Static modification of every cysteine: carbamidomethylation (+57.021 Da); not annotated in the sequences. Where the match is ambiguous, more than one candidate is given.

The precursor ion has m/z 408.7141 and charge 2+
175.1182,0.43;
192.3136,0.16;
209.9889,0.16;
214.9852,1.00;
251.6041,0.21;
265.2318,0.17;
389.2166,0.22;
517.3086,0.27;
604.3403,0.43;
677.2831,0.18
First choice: DPSKVDR
Posterior probability: 0.99
Close rivals: none
Formula: C33H57N11O13 | Calculated monoisotopic mass: 815.4137 Da | Intensity explained: 42% | Bond coverage: 4 of 6 | Precursor neutral mass: 815.414 Da | Order not shown by the fragments: D1-P2, V5-D6
Interpreted peaks:
175.1182  y1 +R
389.2166  y3 +VD
517.3086  y4 +K
604.3403  y5 +S

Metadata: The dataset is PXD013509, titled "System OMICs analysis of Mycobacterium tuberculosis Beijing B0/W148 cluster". Derived from Mycobacterium tuberculosis. Sample details: material: cells; medium: Middlebrook 7H9 with OADC; extract: whole-cell lysate, in-gel trypsin digest. The sample was digested using trypsin. Recorded on Q Exactive.